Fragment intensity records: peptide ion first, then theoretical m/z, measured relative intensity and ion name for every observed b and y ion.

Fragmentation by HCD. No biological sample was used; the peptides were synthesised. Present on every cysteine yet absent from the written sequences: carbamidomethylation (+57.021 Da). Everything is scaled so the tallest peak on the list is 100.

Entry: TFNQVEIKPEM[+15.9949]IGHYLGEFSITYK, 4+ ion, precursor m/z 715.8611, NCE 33
147.113, 100 (y1)
249.123, 61 (b2)
310.176, 56 (y2)
363.166, 15 (b3)
411.224, 69 (y3)
491.225, 17 (b4)
611.340, 20 (y5)
634.310, 11 (y16+++)
677.008, 15 (y17+++)
758.408, 45 (y6)
790.740, 15 (y20+++)
833.426, 14 (y21+++)
871.440, 21 (y22+++)
887.451, 29 (y7)
944.472, 92 (y8)
950.961, 98 (y16++)
1015.009, 18 (y17++)
1057.556, 56 (y9)
1057.568, 56 (b9)
1185.606, 16 (y20++)
1220.620, 45 (y10)

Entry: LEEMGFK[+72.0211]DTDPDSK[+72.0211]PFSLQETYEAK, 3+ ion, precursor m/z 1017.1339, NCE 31
147.113, 24 (y1)
218.150, 30 (y2)
243.134, 8 (b2)
347.193, 15 (y3)
372.177, 6 (b3)
510.256, 9 (y4)
560.238, 9 (b5)
608.298, 2 (y10++)
611.304, 15 (y5)
656.825, 100 (y11++)
707.307, 13 (b6)
740.346, 8 (y6)
756.883, 3 (y12++)
769.322, 7 (b13++)
857.912, 5 (y14++)
868.405, 19 (y7)
906.439, 3 (y15++)
907.423, 18 (b7)
981.489, 17 (y8)
991.440, 3 (b16++)
1022.450, 28 (b8)
1123.498, 4 (b9)
1172.047, 3 (y19++)
1215.589, 36 (y10)
1220.049, 13 (b20++)
1238.525, 26 (b10)
1245.582, 3 (y20++)
1312.642, 83 (y11)
1339.613, 3 (y22++)
1450.604, 8 (b12)
1512.758, 2 (y12)
1537.636, 2 (b13)

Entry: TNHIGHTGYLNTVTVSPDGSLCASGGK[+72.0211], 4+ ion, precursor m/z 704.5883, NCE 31
110.071, 16 (y1++)
216.098, 10 (b2)
262.135, 5 (b5++)
330.664, 1 (b6++)
353.157, 5 (b3)
381.188, 3 (b7++)
403.532, 3 (b11+++)
409.699, 4 (b8++)
420.209, 3 (y4)
466.241, 4 (b4)
491.230, 12 (b9++)
503.920, 10 (b14+++)
547.773, 18 (b10++)
560.751, 1 (y11++)
598.304, 1 (b17+++)
604.794, 50 (b11++)
655.318, 36 (b12++)
660.321, 8 (b6)
704.852, 100 (b13++)
755.376, 16 (b14++)
761.369, 1 (b7)
799.381, 2 (b23+++)
804.910, 2 (b15++)
818.390, 2 (b8)
848.426, 1 (b16++)
867.419, 1 (y25+++)
905.433, 56 (y26+++)
908.414, 1 (y9)
954.466, 2 (b18++)
1094.538, 5 (b10)
1299.106, 2 (b26++)
1309.628, 2 (b12)

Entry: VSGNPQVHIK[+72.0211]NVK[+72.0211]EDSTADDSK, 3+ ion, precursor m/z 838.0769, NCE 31
147.113, 20 (y1)
187.108, 71 (b2)
234.145, 49 (y2)
244.129, 26 (b3)
349.172, 30 (y3)
358.172, 26 (b4)
410.209, 4 (b8++)
455.225, 6 (b5)
464.199, 5 (y4)
535.236, 12 (y5)
583.283, 13 (b6)
584.254, 7 (y10++)
633.788, 4 (y11++)
636.284, 26 (y6)
673.365, 22 (b12++)
682.352, 4 (b7)
690.810, 6 (y12++)
723.316, 16 (y7)
773.423, 3 (b13++)
819.411, 7 (b8)
915.939, 14 (y15++)
932.495, 5 (b9)
965.474, 3 (y16++)
967.385, 77 (y9)
1078.029, 100 (y18++)
1132.611, 2 (b10)
1135.051, 9 (y19++)
1163.562, 36 (y20++)
1167.501, 45 (y10)
1207.078, 19 (y21++)
1246.654, 5 (b11)
1266.570, 9 (y11)
1345.722, 9 (b12)
1380.613, 15 (y12)
1580.729, 10 (y13)
1693.813, 9 (y14)
1830.872, 12 (y15)

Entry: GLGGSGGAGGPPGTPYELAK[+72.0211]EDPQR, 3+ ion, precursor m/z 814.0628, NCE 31
171.113, 33 (b2)
175.119, 72 (y1)
228.134, 9 (b3)
400.230, 100 (y3)
422.712, 4 (y6++)
458.230, 40 (y7++)
515.257, 36 (y4)
557.268, 21 (b8)
614.289, 4 (b9)
644.300, 46 (y5)
671.311, 6 (b10)
709.352, 26 (y11++)
759.875, 7 (y12++)
768.363, 4 (b11)
844.416, 44 (y6)
885.439, 4 (y15++)
915.453, 36 (y7)
922.438, 7 (b13)
942.460, 2 (y17++)
963.466, 4 (b21++)
1006.490, 13 (y19++)
1023.485, 42 (b14)
1028.537, 27 (y8)
1035.000, 1 (y20++)
1069.505, 1 (b23++)
1120.538, 1 (b15)
1157.580, 16 (y9)
1283.601, 1 (b16)
1320.643, 1 (y10)
1412.644, 10 (b17)
1417.696, 7 (y11)
1525.728, 3 (b18)
1596.765, 2 (b19)

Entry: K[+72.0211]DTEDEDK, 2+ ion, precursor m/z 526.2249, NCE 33
147.113, 100 (y1)
331.137, 5 (b5++)
426.167, 4 (y7++)
546.241, 5 (b4)
661.268, 10 (b5)

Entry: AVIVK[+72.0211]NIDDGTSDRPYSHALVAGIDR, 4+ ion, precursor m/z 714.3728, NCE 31
171.113, 100 (b2)
175.119, 53 (y1)
202.119, 2 (y3++)
230.629, 1 (y4++)
284.197, 73 (b3)
315.682, 2 (y6++)
383.265, 13 (b4)
401.216, 4 (y11+++)
403.230, 8 (y3)
460.251, 30 (y4)
476.272, 4 (y9++)
519.788, 3 (y10++)
531.289, 30 (y5)
583.381, 3 (b5)
605.643, 1 (y17+++)
630.357, 34 (y6)
643.335, 3 (b12++)
643.985, 8 (y18+++)
682.328, 27 (y19+++)
700.849, 2 (b13++)
720.022, 17 (y20+++)
727.897, 16 (y13++)
743.441, 29 (y7)
758.037, 55 (y21+++)
778.899, 2 (b14++)
814.478, 23 (y8)
824.742, 61 (y22+++)
828.926, 4 (y15++)
857.765, 12 (y23+++)
879.450, 4 (y16++)
895.459, 5 (y24+++)
907.961, 48 (y17++)
908.957, 17 (b16++)
925.535, 1 (b8)
928.482, 3 (y25+++)
952.473, 9 (b17++)
965.474, 23 (y18++)
1021.003, 6 (b18++)
1022.988, 96 (y19++)
1079.530, 19 (y20++)
1136.551, 53 (y21++)
1201.632, 5 (y11)
1236.609, 9 (y22++)
1286.144, 2 (y23++)
1298.685, 1 (y12)

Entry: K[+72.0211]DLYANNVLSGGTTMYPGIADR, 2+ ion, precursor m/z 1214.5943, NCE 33
175.119, 53 (y1)
290.146, 7 (y2)
361.183, 16 (y3)
531.289, 7 (y5)
628.341, 100 (y6)
791.405, 39 (y7)
1023.493, 9 (y9)
1181.562, 7 (y11)
1238.583, 40 (y12)
1325.615, 48 (y13)
1438.699, 59 (y14)
1537.768, 11 (y15)

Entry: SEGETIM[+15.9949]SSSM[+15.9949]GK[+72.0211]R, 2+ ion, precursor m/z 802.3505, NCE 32
175.119, 25 (y1)
217.082, 57 (b2)
274.103, 40 (b3)
375.235, 3 (y2)
403.146, 20 (b4)
432.257, 34 (y3)
494.215, 5 (y8++)
504.194, 16 (b5)
550.757, 8 (y9++)
579.292, 9 (y4)
601.281, 11 (y10++)
617.278, 8 (b6)
666.324, 35 (y5)
694.313, 8 (y12++)
753.356, 51 (y6)
758.835, 1 (y13++)
764.313, 4 (b7)
840.388, 90 (y7)
938.377, 2 (b9)
987.423, 100 (y8)
1100.507, 25 (y9)
1201.555, 28 (y10)
1387.619, 2 (y12)

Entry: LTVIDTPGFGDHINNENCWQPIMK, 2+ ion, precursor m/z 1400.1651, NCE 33
147.113, 12 (y1)
215.139, 15 (b2)
278.153, 60 (y2)
314.207, 16 (b3)
391.237, 9 (y3)
488.290, 100 (y4)
542.318, 6 (b5)
616.349, 4 (y5)
1076.502, 4 (y8)
1078.986, 5 (y18++)
1092.494, 4 (b19++)
1129.510, 7 (y19++)
1253.616, 6 (b12)
1433.630, 6 (y11)

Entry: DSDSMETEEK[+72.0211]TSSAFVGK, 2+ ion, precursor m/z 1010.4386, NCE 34
147.113, 16 (y1)
203.066, 30 (b2)
204.134, 100 (y2)
303.203, 44 (y3)
318.093, 20 (b3)
405.125, 45 (b4)
450.271, 44 (y4)
521.308, 15 (y5)
536.166, 12 (b5)
608.340, 29 (y6)
695.372, 34 (y7)
796.420, 54 (y8)
996.536, 30 (y9)
1125.579, 37 (y10)
1254.621, 22 (y11)
1355.669, 40 (y12)
1484.712, 23 (y13)

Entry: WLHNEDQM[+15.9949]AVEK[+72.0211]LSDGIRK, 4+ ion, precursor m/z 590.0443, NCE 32
147.113, 76 (y1)
219.118, 1 (b3++)
237.163, 6 (y4++)
303.214, 9 (y2)
373.212, 100 (y9+++)
394.735, 36 (y7++)
398.175, 21 (b6++)
437.230, 16 (b3)
462.204, 24 (b7++)
473.319, 54 (y4)
523.905, 10 (b12+++)
535.722, 18 (b8++)
559.314, 54 (y9++)
571.240, 48 (b9++)
588.346, 51 (y5)
590.610, 11 (b14+++)
608.848, 9 (y10++)
644.367, 63 (y11++)
675.378, 99 (y6)
680.315, 63 (b5)
717.885, 14 (y12++)
724.364, 23 (y18+++)
788.462, 69 (y7)
795.342, 48 (b6)
841.896, 30 (b13++)
923.401, 49 (b7)
988.579, 2 (y8)
1117.621, 17 (y9)
1369.584, 2 (b11)

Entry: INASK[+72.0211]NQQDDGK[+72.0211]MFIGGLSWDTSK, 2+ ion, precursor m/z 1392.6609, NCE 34
147.113, 4 (y1)
228.134, 25 (b2)
234.145, 18 (y2)
299.171, 17 (b3)
335.193, 27 (y3)
450.219, 32 (y4)
636.299, 27 (y5)
723.331, 55 (y6)
893.436, 26 (y8)
950.458, 100 (y9)
1063.542, 32 (y10)
1210.610, 30 (y11)
1341.651, 16 (y12)